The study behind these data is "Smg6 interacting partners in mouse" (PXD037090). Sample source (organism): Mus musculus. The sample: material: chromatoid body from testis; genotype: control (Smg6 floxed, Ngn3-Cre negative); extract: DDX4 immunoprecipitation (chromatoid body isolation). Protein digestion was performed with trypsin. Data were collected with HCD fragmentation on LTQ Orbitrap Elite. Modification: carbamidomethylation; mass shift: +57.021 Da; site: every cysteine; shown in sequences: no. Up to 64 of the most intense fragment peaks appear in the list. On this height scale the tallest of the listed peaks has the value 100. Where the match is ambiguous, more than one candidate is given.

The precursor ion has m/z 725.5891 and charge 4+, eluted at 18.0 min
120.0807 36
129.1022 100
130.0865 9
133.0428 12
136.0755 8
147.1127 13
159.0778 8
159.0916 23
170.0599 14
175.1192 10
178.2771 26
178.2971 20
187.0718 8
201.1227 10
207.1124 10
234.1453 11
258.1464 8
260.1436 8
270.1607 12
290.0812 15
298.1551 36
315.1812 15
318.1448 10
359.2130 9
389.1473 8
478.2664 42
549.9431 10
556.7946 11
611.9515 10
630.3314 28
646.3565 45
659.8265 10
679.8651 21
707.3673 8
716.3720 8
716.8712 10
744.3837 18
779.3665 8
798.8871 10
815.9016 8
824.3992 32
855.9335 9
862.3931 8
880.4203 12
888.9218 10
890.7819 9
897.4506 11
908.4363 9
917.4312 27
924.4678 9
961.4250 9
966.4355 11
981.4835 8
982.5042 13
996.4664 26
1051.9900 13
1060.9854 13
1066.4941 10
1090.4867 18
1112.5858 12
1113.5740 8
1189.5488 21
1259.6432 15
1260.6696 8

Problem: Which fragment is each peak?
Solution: 120.08 is immonium F, 129.10 is y1-H2O, 130.09 is y1-NH3, 133.04 is immonium C(cam), 147.11 is y1, 159.08 is internal GT, 159.09 is immonium W, 187.07 is internal EG, 234.15 is y2, 290.08 is internal EC, 298.16 is b2-NH3, 315.18 is b2, 389.15 is internal CEV, 478.27 is y4, 549.94 is y14+++, 556.79 is y10++, 611.95 is y16+++, 630.33 is y11++, 646.36 is y6, 679.87 is y12++, 744.38 is y13++, 779.37 is b6, 824.40 is y14++, 862.39 is y23+++, 880.42 is y8-NH3, 888.92 is y15++, 897.45 is y8, 908.44 is y16-H2O++, 917.43 is y16++, 996.47 is y18++, 1051.99 is y19-H2O++, 1060.99 is y19++, 1066.49 is b9, 1112.59 is y10, 1259.64 is y11

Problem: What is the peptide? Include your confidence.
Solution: WKTSFEEGTGECEVFSKNHPAPFSK
Estimated confidence: 99%

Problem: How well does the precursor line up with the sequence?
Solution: Computed m/z 725.5893, giving -0.3 ppm error.

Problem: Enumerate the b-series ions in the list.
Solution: b2, b6 and b9.